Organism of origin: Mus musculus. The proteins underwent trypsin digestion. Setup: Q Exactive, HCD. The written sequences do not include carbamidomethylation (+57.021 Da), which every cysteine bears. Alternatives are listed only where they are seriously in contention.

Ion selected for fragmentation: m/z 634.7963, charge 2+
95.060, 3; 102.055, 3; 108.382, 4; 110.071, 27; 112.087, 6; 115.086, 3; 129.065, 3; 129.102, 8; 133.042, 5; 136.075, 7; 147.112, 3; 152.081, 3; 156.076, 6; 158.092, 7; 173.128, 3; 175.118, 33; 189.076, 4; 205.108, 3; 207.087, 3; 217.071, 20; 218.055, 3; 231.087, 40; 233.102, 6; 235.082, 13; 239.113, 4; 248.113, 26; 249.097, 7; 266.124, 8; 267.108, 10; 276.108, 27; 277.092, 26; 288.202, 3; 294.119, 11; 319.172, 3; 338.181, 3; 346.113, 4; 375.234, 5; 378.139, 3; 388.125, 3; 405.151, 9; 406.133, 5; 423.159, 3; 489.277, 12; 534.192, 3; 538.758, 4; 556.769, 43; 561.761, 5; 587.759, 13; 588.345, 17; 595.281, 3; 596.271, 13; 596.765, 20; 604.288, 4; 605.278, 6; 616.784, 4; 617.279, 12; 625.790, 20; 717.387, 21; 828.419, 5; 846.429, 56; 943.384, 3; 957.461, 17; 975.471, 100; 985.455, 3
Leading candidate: (+42.01)-NHEEEVNSLR, probability 90%
Modifications: acetylation on the N-terminus
Calculated monoisotopic mass: 1267.5793 Da
Error: -1.0 ppm
Share of listed intensity explained: 65%
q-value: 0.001
Protein match: Keratin, type I cuticular Ha5 (Krt35, Q497I4)
Location: 234-243
Organism: Mus musculus
Neutral mass: 1267.578 Da
Fragment assignments: 102.055: Imm-E, 110.071: Imm-H, 112.087: Imm-R-NH3, 129.065: a1, 158.092: y1-NH3, 175.118: y1, 239.113: internal HE-CO, 249.097: internal HE-H2O, 266.124: a2, 267.108: internal HE, 276.108: b2-H2O, 277.092: b2-NH3, 288.202: y2, 294.119: b2, 375.234: y3, 405.151: b3-H2O, 406.133: b3-NH3, 423.159: b3, 489.277: y4, 534.192: b4-H2O, 556.769: y9(2+), 588.345: y5, 625.790: precursor-H2O(2+), 717.387: y6, 828.419: y7-H2O, 846.429: y7, 957.461: y8-H2O, 975.471: y8